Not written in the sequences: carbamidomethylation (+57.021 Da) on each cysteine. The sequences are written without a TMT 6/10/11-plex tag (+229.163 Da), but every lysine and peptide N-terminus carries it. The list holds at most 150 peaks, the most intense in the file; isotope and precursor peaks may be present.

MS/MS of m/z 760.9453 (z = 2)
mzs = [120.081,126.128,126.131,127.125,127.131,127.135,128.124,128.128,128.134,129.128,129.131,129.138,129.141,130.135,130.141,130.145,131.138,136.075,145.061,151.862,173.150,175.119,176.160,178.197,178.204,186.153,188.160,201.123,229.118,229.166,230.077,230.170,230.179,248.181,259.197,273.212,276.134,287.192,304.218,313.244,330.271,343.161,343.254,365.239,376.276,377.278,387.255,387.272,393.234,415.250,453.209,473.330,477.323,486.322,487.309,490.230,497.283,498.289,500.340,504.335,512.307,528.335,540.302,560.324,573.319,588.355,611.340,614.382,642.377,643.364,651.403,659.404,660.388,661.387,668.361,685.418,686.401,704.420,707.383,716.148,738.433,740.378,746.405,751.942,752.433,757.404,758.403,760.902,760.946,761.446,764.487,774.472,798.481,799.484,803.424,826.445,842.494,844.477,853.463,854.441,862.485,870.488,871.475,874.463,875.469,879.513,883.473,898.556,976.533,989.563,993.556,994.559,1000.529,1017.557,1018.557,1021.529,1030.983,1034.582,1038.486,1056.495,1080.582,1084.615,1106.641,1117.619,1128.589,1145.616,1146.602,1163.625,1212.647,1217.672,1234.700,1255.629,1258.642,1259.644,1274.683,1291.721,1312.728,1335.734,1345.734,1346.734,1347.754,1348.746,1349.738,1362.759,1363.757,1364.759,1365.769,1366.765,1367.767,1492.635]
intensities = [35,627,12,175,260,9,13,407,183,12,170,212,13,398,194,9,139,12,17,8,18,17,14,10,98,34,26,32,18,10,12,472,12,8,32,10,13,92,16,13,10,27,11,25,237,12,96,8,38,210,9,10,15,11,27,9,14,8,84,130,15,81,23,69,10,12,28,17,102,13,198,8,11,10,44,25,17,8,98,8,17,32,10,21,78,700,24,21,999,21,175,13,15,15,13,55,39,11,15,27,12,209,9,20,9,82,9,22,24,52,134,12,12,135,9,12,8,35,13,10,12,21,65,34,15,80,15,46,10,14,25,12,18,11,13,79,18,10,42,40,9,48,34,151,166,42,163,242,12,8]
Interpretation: GQINDIFQK (prob. 99%)
Explained intensity: 76%
Backbone bonds with an ion: 8 of 8
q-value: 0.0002
Source protein: Angiopoietin-related protein 3 (Angptl3, Q9R182)
Position in protein: 66-74
Taxon: Mus musculus
Observed mass: 1519.876 Da
Order taken from the database: none
Ion assignments: 760.946 -> parent^2+; 757.404 -> b5; 126.128 -> reporter; 230.170 -> whole tag; 128.128 -> reporter; 130.135 -> reporter; 127.131 -> reporter; 376.276 -> y1; 129.138 -> reporter; 415.250 -> b2; 870.488 -> b6; 651.403 -> y3; 130.141 -> reporter; 128.134 -> reporter; 764.487 -> y4; 127.125 -> reporter; 129.131 -> reporter; 131.138 -> reporter; 1017.557 -> b7; 993.556 -> y6; 504.335 -> y2; 642.377 -> b4; 387.255 -> a2; 287.192 -> b1; 500.340 -> a3; 879.513 -> y5; 528.335 -> b3; 1145.616 -> b8; 752.433 -> parent-NH3^2+; 1106.641 -> y7; 989.563 -> a7; 842.494 -> a6; 120.081 -> imm(F); 1117.619 -> a8; 740.378 -> b5-NH3; 259.197 -> a1; 201.123 -> int DI-CO; 343.161 -> int IND; 487.309 -> y2-NH3; 1234.700 -> y8; 758.403 -> b5 isotope; 976.533 -> y6-NH3; 761.446 -> parent^2+ isotope; 751.942 -> parent-H2O^2+; 229.118 -> int DI; 614.382 -> a4; 1128.589 -> b8-NH3; 853.463 -> b6-NH3; 1217.672 -> y8-NH3; 497.283 -> y6^2+; 129.141 -> reporter; 276.134 -> int FQ; 128.124 -> reporter; 230.077 -> int ND; 377.278 -> y1 isotope; 126.131 -> reporter; 994.559 -> y6 isotope; 1000.529 -> b7-NH3; 129.128 -> reporter; 862.485 -> y5-NH3; 486.322 -> y2-H2O; 490.230 -> int NDIF; 1018.557 -> b7 isotope; 130.145 -> reporter; 127.135 -> reporter

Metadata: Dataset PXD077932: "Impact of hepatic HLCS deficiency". Sampled organism(s): Mus musculus. Sample conditions: run type: fraction series; material: liver; genotype: Hlcs floxed; time: 24 h fasted; tmt mix: eGFP-injected control and iCre-injected Hlcs liver knockout; fraction: 10. The proteins were cleaved with trypsin. Precursors were fragmented using HCD; instrument: Orbitrap Fusion Lumos.